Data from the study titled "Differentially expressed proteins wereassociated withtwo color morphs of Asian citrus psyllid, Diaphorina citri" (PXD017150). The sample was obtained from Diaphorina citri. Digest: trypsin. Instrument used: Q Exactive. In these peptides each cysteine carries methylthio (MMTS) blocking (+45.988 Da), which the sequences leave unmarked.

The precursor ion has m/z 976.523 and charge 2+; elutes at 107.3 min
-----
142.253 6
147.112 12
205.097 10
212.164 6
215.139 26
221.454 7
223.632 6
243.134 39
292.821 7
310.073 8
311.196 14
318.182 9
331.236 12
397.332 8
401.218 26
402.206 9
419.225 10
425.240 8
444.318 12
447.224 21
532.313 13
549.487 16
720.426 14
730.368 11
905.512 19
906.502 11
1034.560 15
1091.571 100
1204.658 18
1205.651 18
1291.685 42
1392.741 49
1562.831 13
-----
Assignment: LEFGLTSIGEGQFELALK
Probability correct: 0.99
Mods: none
Elemental formula: C90H142N20O28
Calculated mass: 1951.0302 Da
Species: Diaphorina citri
Neutral mass: 1951.031 Da
Order not fixed by the main ion series: L1-E2, G11-Q12, F13-E14, A16-L17
Fragment annotation:
-----
142.253 6 = unknown
147.112 12 = y1
205.097 10 = internal FG
212.164 6 = unknown
215.139 26 = a2
221.454 7 = unknown
223.632 6 = unknown
243.134 39 = b2
292.821 7 = unknown
310.073 8 = unknown
311.196 14 = unknown
318.182 9 = internal FGL
331.236 12 = y3
397.332 8 = unknown
401.218 26 = unknown
402.206 9 = unknown
419.225 10 = a4
425.240 8 = unknown
444.318 12 = y4
447.224 21 = b4
532.313 13 = unknown
549.487 16 = unknown
720.426 14 = y6
730.368 11 = b7-H2O
905.512 19 = y8
906.502 11 = unknown
1034.560 15 = y9
1091.571 100 = y10
1204.658 18 = y11
1205.651 18 = y11 isotope
1291.685 42 = y12
1392.741 49 = y13
1562.831 13 = y15
-----